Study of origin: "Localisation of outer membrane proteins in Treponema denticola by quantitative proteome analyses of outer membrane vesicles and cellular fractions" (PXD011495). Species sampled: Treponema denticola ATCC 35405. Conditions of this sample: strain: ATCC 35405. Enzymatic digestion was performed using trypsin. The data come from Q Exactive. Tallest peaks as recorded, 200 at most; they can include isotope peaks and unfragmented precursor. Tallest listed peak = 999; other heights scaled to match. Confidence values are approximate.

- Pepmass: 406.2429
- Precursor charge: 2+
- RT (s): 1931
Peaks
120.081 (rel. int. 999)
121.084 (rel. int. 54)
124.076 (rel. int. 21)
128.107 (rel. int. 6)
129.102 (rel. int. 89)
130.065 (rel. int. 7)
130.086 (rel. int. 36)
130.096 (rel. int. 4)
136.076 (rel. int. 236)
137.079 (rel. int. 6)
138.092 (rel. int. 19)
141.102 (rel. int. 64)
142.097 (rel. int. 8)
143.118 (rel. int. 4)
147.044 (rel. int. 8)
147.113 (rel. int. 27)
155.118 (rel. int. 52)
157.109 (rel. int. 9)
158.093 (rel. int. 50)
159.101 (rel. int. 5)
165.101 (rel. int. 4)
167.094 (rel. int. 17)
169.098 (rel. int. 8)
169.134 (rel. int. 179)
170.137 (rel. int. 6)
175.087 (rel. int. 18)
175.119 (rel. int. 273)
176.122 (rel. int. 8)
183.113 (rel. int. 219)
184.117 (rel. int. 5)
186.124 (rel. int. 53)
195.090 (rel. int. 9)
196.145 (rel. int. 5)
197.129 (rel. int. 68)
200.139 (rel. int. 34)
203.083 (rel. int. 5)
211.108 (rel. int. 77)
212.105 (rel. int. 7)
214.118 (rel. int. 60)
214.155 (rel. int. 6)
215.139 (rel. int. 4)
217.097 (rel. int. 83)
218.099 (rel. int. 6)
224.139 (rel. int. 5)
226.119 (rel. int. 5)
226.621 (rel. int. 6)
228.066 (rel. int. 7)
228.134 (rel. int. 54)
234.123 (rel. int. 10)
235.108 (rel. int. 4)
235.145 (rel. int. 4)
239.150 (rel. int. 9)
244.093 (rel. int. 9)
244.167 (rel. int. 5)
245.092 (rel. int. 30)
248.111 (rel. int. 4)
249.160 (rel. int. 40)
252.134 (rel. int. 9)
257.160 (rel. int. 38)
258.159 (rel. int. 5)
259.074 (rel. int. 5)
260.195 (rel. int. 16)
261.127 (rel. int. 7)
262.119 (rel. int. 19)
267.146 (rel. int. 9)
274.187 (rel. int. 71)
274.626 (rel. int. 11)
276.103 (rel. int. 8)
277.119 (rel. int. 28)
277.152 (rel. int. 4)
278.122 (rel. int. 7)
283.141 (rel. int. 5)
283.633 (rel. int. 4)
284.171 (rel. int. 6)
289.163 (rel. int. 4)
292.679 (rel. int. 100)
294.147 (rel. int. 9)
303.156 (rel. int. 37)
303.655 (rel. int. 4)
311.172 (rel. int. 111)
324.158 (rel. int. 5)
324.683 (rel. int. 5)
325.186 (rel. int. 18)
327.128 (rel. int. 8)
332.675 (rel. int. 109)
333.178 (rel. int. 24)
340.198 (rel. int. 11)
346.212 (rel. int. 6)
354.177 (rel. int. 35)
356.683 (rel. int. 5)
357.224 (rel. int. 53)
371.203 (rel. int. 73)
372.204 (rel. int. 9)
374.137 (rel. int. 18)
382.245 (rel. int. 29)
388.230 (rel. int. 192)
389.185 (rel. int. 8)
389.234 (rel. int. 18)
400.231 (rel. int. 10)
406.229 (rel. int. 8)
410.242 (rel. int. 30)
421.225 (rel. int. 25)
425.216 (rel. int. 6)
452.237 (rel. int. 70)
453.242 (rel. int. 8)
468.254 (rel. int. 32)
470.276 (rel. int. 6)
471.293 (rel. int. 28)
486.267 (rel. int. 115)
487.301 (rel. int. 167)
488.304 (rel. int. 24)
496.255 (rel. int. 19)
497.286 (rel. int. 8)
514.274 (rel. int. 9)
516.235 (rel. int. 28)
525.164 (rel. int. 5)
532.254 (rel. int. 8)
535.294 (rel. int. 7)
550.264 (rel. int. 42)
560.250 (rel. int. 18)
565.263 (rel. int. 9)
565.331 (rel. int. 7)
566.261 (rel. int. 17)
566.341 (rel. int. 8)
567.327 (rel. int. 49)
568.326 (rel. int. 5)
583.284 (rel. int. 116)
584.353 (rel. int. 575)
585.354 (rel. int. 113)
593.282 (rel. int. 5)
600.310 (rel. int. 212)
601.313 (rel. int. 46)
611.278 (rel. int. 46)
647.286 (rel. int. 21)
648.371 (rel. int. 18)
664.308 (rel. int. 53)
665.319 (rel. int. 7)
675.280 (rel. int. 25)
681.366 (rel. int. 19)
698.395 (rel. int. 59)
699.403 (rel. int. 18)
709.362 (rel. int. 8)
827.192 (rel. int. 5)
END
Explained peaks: 175.119 [y1], 274.187 [y2], 388.230 [y3], 487.301 [y4], 584.353 [y5], 292.679 [y5++], 698.395 [y6], 228.134 [b2], 325.186 [b3], 157.109 [y1-H2O], 158.093 [y1-NH3], 257.160 [y2-NH3], 371.203 [y3-NH3], 470.276 [y4-NH3], 567.327 [y5-NH3], 681.366 [y6-NH3], 211.108 [b2-NH3], 200.139 [a2], 311.172 [int. NPV], 410.242 [int. PVNV], 425.216 [int. NPVN], 176.122 [y1 iso1], 372.204 [y3-NH3 iso1], 389.234 [y3 iso1], 488.304 [y4 iso1], 568.326 [y5-NH3 iso1], 585.354 [y5 iso1], 699.403 [y6 iso1]
Peptide call: INPVNVR
Est. probability: 0.99
Chemical formula: C35H62N12O10
Calculated monoisotopic mass: 810.4712 Da
Mass error: +0.1 ppm
Matched intensity: 35%
Bond coverage: 6 of 6
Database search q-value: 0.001
From protein: Transglutaminase-like domain protein (TDE_0089, Q73RJ9)
Species: Treponema denticola
Residues the ladder does not order: none